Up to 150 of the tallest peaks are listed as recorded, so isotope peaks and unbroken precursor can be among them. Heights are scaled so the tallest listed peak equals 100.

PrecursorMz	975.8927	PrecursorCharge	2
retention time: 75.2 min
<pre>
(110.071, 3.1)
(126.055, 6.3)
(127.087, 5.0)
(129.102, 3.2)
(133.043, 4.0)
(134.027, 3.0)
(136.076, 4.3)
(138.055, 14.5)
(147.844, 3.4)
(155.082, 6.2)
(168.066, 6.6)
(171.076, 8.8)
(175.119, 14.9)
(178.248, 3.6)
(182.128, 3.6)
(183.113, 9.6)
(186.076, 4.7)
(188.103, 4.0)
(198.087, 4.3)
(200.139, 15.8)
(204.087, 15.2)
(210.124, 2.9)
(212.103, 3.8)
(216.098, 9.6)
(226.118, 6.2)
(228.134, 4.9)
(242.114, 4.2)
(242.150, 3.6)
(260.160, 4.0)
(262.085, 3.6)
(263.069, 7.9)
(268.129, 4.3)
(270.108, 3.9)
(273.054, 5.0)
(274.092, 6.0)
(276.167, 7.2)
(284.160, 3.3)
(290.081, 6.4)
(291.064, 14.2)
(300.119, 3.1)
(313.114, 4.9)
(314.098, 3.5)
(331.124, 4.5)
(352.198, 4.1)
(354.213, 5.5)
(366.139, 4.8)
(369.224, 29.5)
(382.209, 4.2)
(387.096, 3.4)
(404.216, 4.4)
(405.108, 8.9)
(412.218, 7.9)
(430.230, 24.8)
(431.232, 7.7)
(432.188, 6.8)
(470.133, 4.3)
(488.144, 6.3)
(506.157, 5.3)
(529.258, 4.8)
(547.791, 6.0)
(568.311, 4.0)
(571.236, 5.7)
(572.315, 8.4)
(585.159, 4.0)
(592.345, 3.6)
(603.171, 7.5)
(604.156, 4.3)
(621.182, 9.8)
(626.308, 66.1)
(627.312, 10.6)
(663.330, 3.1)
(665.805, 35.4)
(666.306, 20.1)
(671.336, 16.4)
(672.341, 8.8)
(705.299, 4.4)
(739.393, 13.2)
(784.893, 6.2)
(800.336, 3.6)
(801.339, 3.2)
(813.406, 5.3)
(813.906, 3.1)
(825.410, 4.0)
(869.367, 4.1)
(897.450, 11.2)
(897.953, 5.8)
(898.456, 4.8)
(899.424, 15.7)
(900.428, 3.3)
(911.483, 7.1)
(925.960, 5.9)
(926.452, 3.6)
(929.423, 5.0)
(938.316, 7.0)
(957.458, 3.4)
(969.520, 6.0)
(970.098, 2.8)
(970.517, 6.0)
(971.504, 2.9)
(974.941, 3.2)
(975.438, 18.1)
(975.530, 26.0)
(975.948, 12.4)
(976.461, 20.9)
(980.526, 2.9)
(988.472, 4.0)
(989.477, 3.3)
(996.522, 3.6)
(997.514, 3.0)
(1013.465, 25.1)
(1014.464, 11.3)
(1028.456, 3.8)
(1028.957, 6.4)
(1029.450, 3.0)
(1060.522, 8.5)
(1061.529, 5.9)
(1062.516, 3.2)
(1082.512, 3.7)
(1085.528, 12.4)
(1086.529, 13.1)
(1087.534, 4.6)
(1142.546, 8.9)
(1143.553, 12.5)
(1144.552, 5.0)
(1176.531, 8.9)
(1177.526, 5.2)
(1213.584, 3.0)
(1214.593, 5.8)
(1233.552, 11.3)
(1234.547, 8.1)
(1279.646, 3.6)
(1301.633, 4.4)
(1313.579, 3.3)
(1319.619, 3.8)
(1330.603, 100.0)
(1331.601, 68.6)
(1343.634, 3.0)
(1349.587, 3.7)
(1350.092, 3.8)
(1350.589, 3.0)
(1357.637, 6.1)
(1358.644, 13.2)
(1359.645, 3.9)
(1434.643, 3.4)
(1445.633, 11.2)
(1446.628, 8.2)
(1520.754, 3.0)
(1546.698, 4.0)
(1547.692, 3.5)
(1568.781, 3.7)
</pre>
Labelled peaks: 175.119 [y1 +R]; 369.224 [y3 +PP]; 529.258 [y4 +C[Carbamidomethyl]]; 626.308 [y5 +P]; 739.393 [y6 +L]; 899.424 [y7 +C[Carbamidomethyl]]; 1013.465 [y8 +N]; 1176.531 [y9 +Y]; 1233.552 [y10 +G]; 1330.603 [y11 +P]; 665.805 [y11++]; 1445.633 [y12 +D]; 290.081 [b2 +C[Carbamidomethyl]E]; 405.108 [b3 +N[Deamidated]]; 506.157 [b4 +T]; 621.182 [b5 +D]; 938.316 [b8 +PGY]; 352.198 [y3-NH3]; 1313.579 [y11-NH3]; 387.096 [b3-H2O]; 488.144 [b4-H2O]; 603.171 [b5-H2O]; 604.156 [b5-NH3]; 133.043 [a1]; 262.085 [a2]; 127.087 [PG-CO internal]; 155.082 [PG internal]; 270.108 [DPG internal]; 432.188 [PGYN internal]; 705.299 [PGYNC[Carbamidomethyl]L internal]; 136.076 [imm. Y]; 627.312 [y5 iso1]; 666.306 [y11++ iso1]; 900.428 [y7 iso1]; 1014.464 [y8 iso1]; 1177.526 [y9 iso1]; 1234.547 [y10 iso1]; 1331.601 [y11 iso1]; 1446.628 [y12 iso1]
Hits:
  C[Carbamidomethyl]EN[Deamidated]TDPGYNC[Carbamidomethyl]LPC[Carbamidomethyl]PPR, 0.95
Mods: carbamidomethylation on C1, deamidation on N3, carbamidomethylation on C10 and carbamidomethylation on C13; Elemental formula: C79H119N23O29S3; Monoisotopic mass: 1949.7706 Da; Error: +0.1 ppm; Explained intensity: 45%; Cleavages seen: 13 of 15; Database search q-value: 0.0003; Source protein: Thrombospondin-1 (THBS1, P07996); Position in protein: 608-623; Residues whose order the peaks leave open: C1-E2

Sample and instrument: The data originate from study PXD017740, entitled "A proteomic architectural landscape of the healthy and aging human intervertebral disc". Sample organism: Homo sapiens. Sample details: material: intervertebral disc; extract: 4M guanidine hydrochloride extract, tryptic peptides; fraction: high pH reversed-phase fraction 2. The digest was prepared with trypsin. Measured on Orbitrap Fusion Lumos (HCD).